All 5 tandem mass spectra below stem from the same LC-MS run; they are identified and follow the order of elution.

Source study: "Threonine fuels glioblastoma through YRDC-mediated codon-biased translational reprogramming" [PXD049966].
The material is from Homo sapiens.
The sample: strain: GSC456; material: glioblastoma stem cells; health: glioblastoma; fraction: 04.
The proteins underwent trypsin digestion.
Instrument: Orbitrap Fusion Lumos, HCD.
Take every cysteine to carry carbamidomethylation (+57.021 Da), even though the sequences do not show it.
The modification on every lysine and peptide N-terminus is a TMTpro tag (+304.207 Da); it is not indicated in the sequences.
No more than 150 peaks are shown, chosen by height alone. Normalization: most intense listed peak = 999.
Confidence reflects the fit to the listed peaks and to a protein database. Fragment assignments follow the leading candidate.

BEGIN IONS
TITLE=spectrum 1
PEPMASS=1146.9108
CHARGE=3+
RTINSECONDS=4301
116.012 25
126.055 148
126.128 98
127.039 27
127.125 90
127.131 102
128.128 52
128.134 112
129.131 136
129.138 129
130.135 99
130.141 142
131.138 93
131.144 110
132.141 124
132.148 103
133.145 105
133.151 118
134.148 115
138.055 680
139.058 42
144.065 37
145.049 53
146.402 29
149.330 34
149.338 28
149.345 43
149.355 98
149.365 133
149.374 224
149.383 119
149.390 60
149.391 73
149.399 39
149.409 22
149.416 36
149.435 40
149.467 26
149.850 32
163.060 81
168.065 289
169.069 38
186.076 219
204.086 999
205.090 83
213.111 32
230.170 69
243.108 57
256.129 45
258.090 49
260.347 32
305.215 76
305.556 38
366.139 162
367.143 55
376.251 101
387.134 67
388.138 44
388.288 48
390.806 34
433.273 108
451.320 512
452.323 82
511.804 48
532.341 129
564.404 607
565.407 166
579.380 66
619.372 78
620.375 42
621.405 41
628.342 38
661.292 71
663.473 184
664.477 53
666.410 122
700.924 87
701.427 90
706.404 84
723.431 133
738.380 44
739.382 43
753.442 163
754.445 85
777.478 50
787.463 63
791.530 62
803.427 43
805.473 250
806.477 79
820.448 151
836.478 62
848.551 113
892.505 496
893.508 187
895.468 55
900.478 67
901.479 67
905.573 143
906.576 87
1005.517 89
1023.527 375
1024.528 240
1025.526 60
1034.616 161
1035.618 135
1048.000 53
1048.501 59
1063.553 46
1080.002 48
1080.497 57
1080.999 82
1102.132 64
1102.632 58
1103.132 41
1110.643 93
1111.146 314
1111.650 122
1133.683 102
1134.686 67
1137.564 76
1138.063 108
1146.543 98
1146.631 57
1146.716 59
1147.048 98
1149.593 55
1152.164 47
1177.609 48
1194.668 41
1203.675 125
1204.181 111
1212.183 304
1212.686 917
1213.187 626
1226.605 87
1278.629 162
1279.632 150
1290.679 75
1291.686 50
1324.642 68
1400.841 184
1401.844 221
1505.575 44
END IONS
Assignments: 451.32 y_1 +K, 564.40 y_2 +L, 663.47 y_3 +V, 791.53 y_4 +Q, 848.55 y_5 +G, 905.57 y_6 +G, 1034.62 y_7 +E, 1133.68 y_8 +V, 1400.84 y_11 +PGI, 700.92 y_11 2+, 376.25 b_1 +A, 820.45 b_5, 803.43 b_5-NH3, 900.48 b_6-NH3, 138.06 HexNAc fragment, 144.07 HexNAc fragment, 168.07 HexNAc-2H2O, 186.08 HexNAc-H2O, 204.09 HexNAc, 366.14 HexHexNAc, 1110.64 Y0 2+, 1212.18 Y1 2+, 243.11 int(GGQ), 305.22 cleaved tag, 126.13 reporter ion, 127.13 reporter ion, 127.13 reporter ion, 128.13 reporter ion, 128.13 reporter ion, 129.13 reporter ion, 129.14 reporter ion, 130.14 reporter ion, 130.14 reporter ion, 131.14 reporter ion, 131.14 reporter ion, 132.14 reporter ion, 132.15 reporter ion, 133.15 reporter ion, 133.15 reporter ion, 134.15 reporter ion, 139.06 HexNAc fragment isotope, 169.07 HexNAc-2H2O isotope, 205.09 HexNAc isotope, 367.14 HexHexNAc isotope, 452.32 y_1 isotope, 565.41 y_2 isotope, 664.48 y_3 isotope, 701.43 y_11 2+ isotope, 901.48 b_6-NH3 isotope, 906.58 y_6 isotope, 1035.62 y_7 isotope, 1111.15 Y0 2+ isotope, 1111.65 Y0 2+ 2nd isotope, 1134.69 y_8 isotope, 1212.69 Y1 2+ isotope, 1213.19 Y1 2+ 2nd isotope, 1401.84 y_11 isotope
First choice: AN[Glycan:HexNAc2Hex5]TTQPGIVEGGQVLK with an M+2 precursor 0.90

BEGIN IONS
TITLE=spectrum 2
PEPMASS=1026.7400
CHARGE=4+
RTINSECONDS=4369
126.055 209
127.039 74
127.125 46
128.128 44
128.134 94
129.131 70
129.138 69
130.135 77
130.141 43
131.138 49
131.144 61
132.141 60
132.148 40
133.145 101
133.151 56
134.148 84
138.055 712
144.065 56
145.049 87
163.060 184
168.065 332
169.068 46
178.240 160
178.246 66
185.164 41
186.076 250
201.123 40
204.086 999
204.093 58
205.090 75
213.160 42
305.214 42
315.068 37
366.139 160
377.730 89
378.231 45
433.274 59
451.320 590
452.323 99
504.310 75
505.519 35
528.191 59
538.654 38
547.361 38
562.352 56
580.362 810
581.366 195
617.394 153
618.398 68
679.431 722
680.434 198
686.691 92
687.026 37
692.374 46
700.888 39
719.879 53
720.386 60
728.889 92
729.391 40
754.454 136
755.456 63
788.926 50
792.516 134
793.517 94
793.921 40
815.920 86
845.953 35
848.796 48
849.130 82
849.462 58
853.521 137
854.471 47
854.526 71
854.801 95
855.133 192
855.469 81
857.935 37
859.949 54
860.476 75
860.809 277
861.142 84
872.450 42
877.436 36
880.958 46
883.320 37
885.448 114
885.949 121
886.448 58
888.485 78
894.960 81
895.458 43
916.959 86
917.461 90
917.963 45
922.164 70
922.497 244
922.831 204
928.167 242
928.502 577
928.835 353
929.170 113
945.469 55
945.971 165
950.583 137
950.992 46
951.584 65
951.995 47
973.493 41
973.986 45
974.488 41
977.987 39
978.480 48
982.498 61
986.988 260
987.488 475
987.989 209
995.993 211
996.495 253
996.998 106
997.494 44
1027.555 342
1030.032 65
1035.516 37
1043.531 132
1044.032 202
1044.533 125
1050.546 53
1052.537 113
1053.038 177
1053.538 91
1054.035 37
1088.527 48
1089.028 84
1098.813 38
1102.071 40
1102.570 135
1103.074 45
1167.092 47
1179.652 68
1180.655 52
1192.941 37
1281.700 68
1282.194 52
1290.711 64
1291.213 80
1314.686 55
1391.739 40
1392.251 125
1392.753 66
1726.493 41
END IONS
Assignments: 451.32 y_1 +K, 580.36 y_2 +E, 679.43 y_3 +V, 792.52 y_4 +I, 950.58 y_6 +GT, 1179.65 y_8 +ND, 433.27 b_1 +Q, 504.31 b_2 +A, 617.39 b_3 +I, 754.45 b_4 +H, 377.73 b_4 2+, 853.52 b_5 +V, 700.89 b_10 2+, 950.99 b_15 2+, 562.35 y_2-H2O, 973.49 y_15-NH3 2+, 692.37 b_10-NH3 2+, 885.45 b_14-H2O 2+, 138.06 HexNAc fragment, 144.07 HexNAc fragment, 168.07 HexNAc-2H2O, 186.08 HexNAc-H2O, 204.09 HexNAc, 366.14 HexHexNAc, 528.19 Hex2HexNAc, 860.48 Y0 3+, 928.17 Y1 3+, 1391.74 Y1 2+, 185.16 int(IV-CO), 213.16 int(IV), 305.21 cleaved tag, 127.13 reporter ion, 128.13 reporter ion, 128.13 reporter ion, 129.13 reporter ion, 129.14 reporter ion, 130.14 reporter ion, 130.14 reporter ion, 131.14 reporter ion, 131.14 reporter ion, 132.14 reporter ion, 132.15 reporter ion, 133.15 reporter ion, 133.15 reporter ion, 134.15 reporter ion, 169.07 HexNAc-2H2O isotope, 205.09 HexNAc isotope, 378.23 b_4 2+ isotope, 452.32 y_1 isotope, 581.37 y_2 isotope, 618.40 b_3 isotope, 680.43 y_3 isotope, 755.46 b_4 isotope, 793.52 y_4 isotope, 854.53 b_5 isotope, 885.95 b_14-H2O 2+ isotope, 886.45 b_14-H2O 2+ 2nd isotope, 928.50 Y1 3+ isotope, 928.84 Y1 3+ 2nd isotope, 929.17 Y1 3+ 3rd isotope, 951.58 y_6 isotope, 973.99 y_15-NH3 2+ isotope, 974.49 y_15-NH3 2+ 2nd isotope, 1180.66 y_8 isotope, 1392.25 Y1 2+ isotope, 1392.75 Y1 2+ 2nd isotope
First choice: QAIHVGNQTFNDGTIVEK carrying about 1525 Da of N-glycan of unsettled composition 0.90

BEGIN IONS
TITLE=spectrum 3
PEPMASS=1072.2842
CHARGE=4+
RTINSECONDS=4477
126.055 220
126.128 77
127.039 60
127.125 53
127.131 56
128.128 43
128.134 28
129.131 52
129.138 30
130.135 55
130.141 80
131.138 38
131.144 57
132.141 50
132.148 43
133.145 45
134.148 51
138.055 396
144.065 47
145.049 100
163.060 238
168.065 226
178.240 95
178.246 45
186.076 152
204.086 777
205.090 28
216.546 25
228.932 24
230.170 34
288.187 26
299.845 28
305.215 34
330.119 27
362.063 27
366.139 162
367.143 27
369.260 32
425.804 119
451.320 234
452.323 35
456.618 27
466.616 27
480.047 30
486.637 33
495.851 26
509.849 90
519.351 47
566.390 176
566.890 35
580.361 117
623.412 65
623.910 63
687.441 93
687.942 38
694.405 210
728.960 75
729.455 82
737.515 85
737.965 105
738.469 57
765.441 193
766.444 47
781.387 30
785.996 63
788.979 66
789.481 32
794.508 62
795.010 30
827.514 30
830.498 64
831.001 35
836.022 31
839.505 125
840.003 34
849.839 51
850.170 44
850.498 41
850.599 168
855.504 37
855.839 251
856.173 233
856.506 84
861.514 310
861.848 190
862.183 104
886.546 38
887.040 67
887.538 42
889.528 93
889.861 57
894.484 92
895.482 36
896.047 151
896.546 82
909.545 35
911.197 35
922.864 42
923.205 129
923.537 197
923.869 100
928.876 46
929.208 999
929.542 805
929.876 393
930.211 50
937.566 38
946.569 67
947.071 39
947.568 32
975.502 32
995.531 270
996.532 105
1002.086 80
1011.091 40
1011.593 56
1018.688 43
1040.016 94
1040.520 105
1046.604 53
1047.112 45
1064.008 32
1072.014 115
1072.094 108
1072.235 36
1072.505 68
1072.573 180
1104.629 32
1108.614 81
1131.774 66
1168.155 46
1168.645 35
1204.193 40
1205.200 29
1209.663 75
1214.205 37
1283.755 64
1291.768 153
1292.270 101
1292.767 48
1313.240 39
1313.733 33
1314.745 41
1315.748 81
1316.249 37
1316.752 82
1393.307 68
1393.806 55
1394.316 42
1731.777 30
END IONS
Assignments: 451.32 y_1 +K, 580.36 y_2 +E, 694.41 y_3 +N, 765.44 y_4 +A, 894.48 y_5 +E, 995.53 y_6 +T, 1108.61 y_7 +I, 1209.66 y_8 +T, 737.52 b_1 +K, 369.26 b_1 2+, 850.60 b_2 +I, 425.80 b_2 2+, 1018.69 b_4 +PA, 509.85 b_4 2+, 1131.77 b_5 +I, 566.39 b_5 2+, 623.41 b_6 2+ +N, 687.44 b_7 2+ +Q, 737.97 b_8 2+ +T, 794.51 b_9 2+ +I, 909.55 b_11 2+ +TE, 1002.09 b_13 2+ +AN, 728.96 b_8-H2O 2+, 729.46 b_8-NH3 2+, 786.00 b_9-NH3 2+, 836.02 b_10-H2O 2+, 138.06 HexNAc fragment, 144.07 HexNAc fragment, 168.07 HexNAc-2H2O, 186.08 HexNAc-H2O, 204.09 HexNAc, 366.14 HexHexNAc, 861.51 Y0 3+, 929.21 Y1 3+, 1291.77 Y0 2+, 1393.31 Y1 2+, 305.22 cleaved tag, 126.13 reporter ion, 127.13 reporter ion, 127.13 reporter ion, 128.13 reporter ion, 128.13 reporter ion, 129.13 reporter ion, 129.14 reporter ion, 130.14 reporter ion, 130.14 reporter ion, 131.14 reporter ion, 131.14 reporter ion, 132.14 reporter ion, 132.15 reporter ion, 133.15 reporter ion, 134.15 reporter ion, 205.09 HexNAc isotope, 367.14 HexHexNAc isotope, 452.32 y_1 isotope, 566.89 b_5 2+ isotope, 623.91 b_6 2+ isotope, 687.94 b_7 2+ isotope, 738.47 b_8 2+ isotope, 766.44 y_4 isotope, 795.01 b_9 2+ isotope, 861.85 Y0 3+ isotope, 862.18 Y0 3+ 2nd isotope, 895.48 y_5 isotope, 929.54 Y1 3+ isotope, 929.88 Y1 3+ 2nd isotope, 930.21 Y1 3+ 3rd isotope, 996.53 y_6 isotope, 1292.27 Y0 2+ isotope, 1292.77 Y0 2+ 2nd isotope, 1393.81 Y1 2+ isotope, 1394.32 Y1 2+ 2nd isotope
First choice: KIPAIN[Glycan:HexNAc2Hex8]QTITEANEK with an M+1 precursor 0.90

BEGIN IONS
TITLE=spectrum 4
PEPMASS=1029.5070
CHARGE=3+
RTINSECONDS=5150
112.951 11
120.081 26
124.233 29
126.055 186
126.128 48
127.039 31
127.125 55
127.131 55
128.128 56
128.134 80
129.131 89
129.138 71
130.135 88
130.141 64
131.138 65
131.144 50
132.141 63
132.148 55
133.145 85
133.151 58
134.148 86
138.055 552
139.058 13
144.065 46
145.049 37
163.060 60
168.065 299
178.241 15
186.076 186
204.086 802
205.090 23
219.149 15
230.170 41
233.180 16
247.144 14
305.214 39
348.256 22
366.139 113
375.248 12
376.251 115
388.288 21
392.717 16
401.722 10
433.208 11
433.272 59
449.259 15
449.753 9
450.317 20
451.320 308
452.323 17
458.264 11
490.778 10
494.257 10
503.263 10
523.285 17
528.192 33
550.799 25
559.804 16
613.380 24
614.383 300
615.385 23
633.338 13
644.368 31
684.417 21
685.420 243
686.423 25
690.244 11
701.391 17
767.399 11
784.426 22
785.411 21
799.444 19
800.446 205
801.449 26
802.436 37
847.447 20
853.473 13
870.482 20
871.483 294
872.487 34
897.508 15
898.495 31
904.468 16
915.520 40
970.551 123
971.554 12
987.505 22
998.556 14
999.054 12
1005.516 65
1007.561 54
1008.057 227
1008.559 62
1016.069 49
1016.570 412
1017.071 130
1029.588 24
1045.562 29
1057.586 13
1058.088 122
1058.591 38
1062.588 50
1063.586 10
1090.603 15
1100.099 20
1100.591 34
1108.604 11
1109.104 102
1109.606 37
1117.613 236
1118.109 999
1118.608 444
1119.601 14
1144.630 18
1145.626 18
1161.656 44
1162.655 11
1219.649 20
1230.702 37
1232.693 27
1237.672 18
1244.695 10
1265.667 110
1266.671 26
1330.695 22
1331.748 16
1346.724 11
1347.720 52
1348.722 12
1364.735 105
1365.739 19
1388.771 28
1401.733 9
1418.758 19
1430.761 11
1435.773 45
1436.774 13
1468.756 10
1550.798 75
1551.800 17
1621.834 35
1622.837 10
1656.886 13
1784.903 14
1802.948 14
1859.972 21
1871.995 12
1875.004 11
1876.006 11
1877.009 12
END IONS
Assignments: 451.32 y_1 +K, 614.38 y_2 +Y, 685.42 y_3 +A, 800.45 y_4 +D, 871.48 y_5 +A, 970.55 y_6 +V, 1117.61 y_7 +F, 1230.70 y_8 +L, 1331.75 y_9 +T, 1388.77 y_10 +G, 1656.89 y_13 +GPN, 376.25 b_1 +A, 433.27 b_2 +G, 644.37 b_4 +PN, 701.39 b_5 +G, 802.44 b_6 +T, 915.52 b_7 +L, 1062.59 b_8 +F, 1161.66 b_9 +V, 1232.69 b_10 +A, 1347.72 b_11 +D, 1418.76 b_12 +A, 853.47 y_5-H2O, 1100.59 y_7-NH3, 550.80 y_7-NH3 2+, 784.43 b_6-H2O, 785.41 b_6-NH3, 897.51 b_7-H2O, 898.50 b_7-NH3, 1045.56 b_8-NH3, 1144.63 b_9-NH3, 1330.70 b_11-NH3, 348.26 a_1, 138.06 HexNAc fragment, 144.07 HexNAc fragment, 168.07 HexNAc-2H2O, 186.08 HexNAc-H2O, 204.09 HexNAc, 366.14 HexHexNAc, 528.19 Hex2HexNAc, 1016.57 Y0 2+, 1118.11 Y1 2+, 1219.65 Y2 2+, 219.15 int(FV-CO), 247.14 int(FV), 433.21 int(FVAD), 120.08 F immonium, 305.21 cleaved tag, 126.13 reporter ion, 127.13 reporter ion, 127.13 reporter ion, 128.13 reporter ion, 128.13 reporter ion, 129.13 reporter ion, 129.14 reporter ion, 130.14 reporter ion, 130.14 reporter ion, 131.14 reporter ion, 131.14 reporter ion, 132.14 reporter ion, 132.15 reporter ion, 133.15 reporter ion, 133.15 reporter ion, 134.15 reporter ion, 139.06 HexNAc fragment isotope, 205.09 HexNAc isotope, 452.32 y_1 isotope, 615.39 y_2 isotope, 686.42 y_3 isotope, 801.45 y_4 isotope, 872.49 y_5 isotope, 971.55 y_6 isotope, 1017.07 Y0 2+ isotope, 1063.59 b_8 isotope, 1118.61 Y1 2+ isotope, 1145.63 b_9-NH3 isotope, 1162.66 b_9 isotope, 1348.72 b_11 isotope
First choice: AGPN[Glycan:HexNAc2Hex4]GTLFVADAYK 0.90

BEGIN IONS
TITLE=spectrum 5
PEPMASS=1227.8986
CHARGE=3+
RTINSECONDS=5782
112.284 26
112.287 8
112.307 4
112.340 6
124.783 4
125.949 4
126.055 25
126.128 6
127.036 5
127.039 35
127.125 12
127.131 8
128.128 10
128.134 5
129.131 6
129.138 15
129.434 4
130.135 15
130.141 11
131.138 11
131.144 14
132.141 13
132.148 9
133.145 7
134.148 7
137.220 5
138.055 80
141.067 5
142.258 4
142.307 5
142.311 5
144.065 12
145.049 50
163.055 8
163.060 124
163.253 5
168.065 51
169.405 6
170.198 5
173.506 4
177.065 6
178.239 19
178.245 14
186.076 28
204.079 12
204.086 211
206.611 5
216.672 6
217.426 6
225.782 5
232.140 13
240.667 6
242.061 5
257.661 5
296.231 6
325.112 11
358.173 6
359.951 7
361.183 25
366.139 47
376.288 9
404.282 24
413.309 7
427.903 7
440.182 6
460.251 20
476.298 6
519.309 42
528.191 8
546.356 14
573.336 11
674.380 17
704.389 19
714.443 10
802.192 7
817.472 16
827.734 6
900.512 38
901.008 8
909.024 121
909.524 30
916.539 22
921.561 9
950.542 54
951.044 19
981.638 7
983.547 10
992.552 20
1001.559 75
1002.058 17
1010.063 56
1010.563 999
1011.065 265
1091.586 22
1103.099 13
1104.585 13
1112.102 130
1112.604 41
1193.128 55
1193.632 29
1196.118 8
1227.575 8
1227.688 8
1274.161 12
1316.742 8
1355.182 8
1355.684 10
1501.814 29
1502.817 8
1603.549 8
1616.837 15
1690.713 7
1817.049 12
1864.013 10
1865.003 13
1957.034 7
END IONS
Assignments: 232.14 y_2 +GR, 361.18 y_3 +E, 460.25 y_4 +V, 573.34 y_5 +L, 674.38 y_6 +T, 404.28 b_1 +V, 519.31 b_2 +D, 704.39 b_4 +GQ, 817.47 b_5 +L, 916.54 b_6 +V, 138.06 HexNAc fragment, 144.07 HexNAc fragment, 168.07 HexNAc-2H2O, 186.08 HexNAc-H2O, 204.09 HexNAc, 366.14 HexHexNAc, 909.02 Y0 2+, 1010.56 Y1 2+, 1112.10 Y2 2+, 1193.13 Y3 2+, 1274.16 Y4 2+, 1817.05 Y0, 126.13 reporter ion, 127.13 reporter ion, 127.13 reporter ion, 128.13 reporter ion, 128.13 reporter ion, 129.13 reporter ion, 129.14 reporter ion, 130.14 reporter ion, 130.14 reporter ion, 131.14 reporter ion, 131.14 reporter ion, 132.14 reporter ion, 132.15 reporter ion, 133.15 reporter ion, 134.15 reporter ion, 909.52 Y0 2+ isotope, 1011.07 Y1 2+ isotope, 1112.60 Y2 2+ isotope, 1193.63 Y3 2+ isotope
First choice: VDGQLVN[Glycan:HexNAc2Hex9]LTLVEGR 0.90